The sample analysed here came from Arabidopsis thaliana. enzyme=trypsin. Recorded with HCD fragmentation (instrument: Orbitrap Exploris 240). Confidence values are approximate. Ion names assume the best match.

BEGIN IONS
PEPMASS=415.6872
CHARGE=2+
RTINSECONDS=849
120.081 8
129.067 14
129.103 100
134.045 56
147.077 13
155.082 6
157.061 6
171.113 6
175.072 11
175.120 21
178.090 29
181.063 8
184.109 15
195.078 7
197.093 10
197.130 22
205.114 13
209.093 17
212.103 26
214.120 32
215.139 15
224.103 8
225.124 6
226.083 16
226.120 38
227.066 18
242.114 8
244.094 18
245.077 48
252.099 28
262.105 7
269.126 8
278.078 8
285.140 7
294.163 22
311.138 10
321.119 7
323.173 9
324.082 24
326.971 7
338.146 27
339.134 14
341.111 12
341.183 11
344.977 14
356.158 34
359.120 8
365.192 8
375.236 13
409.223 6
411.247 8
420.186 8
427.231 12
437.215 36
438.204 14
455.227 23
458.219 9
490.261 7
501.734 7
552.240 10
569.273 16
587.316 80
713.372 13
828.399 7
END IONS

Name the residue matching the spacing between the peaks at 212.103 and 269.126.
The separation is 57.023, consistent with glycine (G) at residue mass 57.021.

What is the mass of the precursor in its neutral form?
Multiplying (m/z − 1.00728) by 2 gives a neutral mass of 829.360 Da.

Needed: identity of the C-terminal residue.
Aspartate [D].

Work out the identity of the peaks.
134.045 is y1+ | 262.105 is y2+ | 212.103 is b2+ | 269.126 is b3+ | 356.158 is b4+ | 455.227 is b5+ | 569.273 is b6+ | 244.094 is y2-H2O+ | 245.077 is y2-NH3+ | 359.120 is y3-NH3+ | 195.078 is b2-NH3+ | 252.099 is b3-NH3+ | 338.146 is b4-H2O+ | 339.134 is b4-NH3+ | 437.215 is b5-H2O+ | 438.204 is b5-NH3+ | 552.240 is b6-NH3+ | 184.109 is a2+ | 427.231 is a5+ | 224.103 is PGS-H2O internal | 242.114 is PGS internal | 341.183 is PGSV internal

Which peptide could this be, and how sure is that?
NPGSVNQD (confidence 99%)

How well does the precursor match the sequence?
By calculation the m/z is 415.6856, which means an error of +3.9 ppm.

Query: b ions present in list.
b2, b3, b4, b5 and b6.

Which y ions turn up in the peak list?
y1 and y2.